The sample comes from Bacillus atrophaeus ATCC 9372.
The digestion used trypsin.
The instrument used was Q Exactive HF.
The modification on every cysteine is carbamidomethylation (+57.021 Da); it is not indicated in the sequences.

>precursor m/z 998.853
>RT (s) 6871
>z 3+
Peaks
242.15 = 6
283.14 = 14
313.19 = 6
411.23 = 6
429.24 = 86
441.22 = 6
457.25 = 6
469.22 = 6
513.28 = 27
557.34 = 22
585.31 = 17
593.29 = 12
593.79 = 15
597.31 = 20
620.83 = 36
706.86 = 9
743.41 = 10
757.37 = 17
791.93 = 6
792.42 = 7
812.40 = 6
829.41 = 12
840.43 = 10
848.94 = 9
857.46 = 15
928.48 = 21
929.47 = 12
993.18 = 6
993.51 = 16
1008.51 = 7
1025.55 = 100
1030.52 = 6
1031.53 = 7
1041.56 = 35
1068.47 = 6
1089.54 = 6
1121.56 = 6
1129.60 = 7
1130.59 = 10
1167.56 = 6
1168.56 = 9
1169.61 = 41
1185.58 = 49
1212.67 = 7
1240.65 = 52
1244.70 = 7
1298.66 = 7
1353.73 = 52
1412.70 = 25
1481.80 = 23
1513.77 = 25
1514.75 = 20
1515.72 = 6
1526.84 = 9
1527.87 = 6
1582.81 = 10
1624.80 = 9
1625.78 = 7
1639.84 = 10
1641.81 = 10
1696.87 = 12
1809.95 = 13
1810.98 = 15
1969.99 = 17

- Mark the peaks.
  429.24 [y4]; 557.34 [y5 +K]; 743.41 [y6 +W]; 857.46 [y7 +N]; 1025.55 [y9 +PA]; 513.28 [y9^2]; 1185.58 [y10 +C]; 593.29 [y10^2]; 1298.66 [y11 +L]; 1412.70 [y13 +GG]; 706.86 [y13^2]; 1513.77 [y14 +T]; 757.37 [y14^2]; 1641.81 [y15 +Q]; 829.41 [b7]; 928.48 [b8 +V]; 1041.56 [b9 +L]; 1169.61 [b10 +Q]; 585.31 [b10^2]; 1240.65 [b11 +A]; 620.83 [b11^2]; 1353.73 [b12 +L]; 1481.80 [b13 +Q]; 791.93 [b14^2 +T]; 1639.84 [b15 +G]; 1696.87 [b16 +G]; 848.94 [b16^2]; 1809.95 [b17 +L]; 1969.99 [b18 +C]; 411.23 [y4-18]; 840.43 [y7-17]; 1008.51 [y9-17]; 1168.56 [y10-17]; 1624.80 [y15-17]; 812.40 [y15-18^2]; 993.18 [prec-17^3]; 242.15 [LQ internal]; 283.14 [PAN internal]; 313.19 [LQA internal]; 469.22 [PANW internal]; 597.31 [PANWK internal]; 593.79 [y10^2 13C]; 993.51 [prec-17^3 13C]

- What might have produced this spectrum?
  DVDETLRVLQALQTGGLCPANWKPGQK, probability 0.99

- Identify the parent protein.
  2-cys peroxiredoxin (BATR1942_04875, A0ABM5LVR2), residues 152 to 178.

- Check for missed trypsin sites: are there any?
  The missed-cleavage count is 1, with no cut after R7.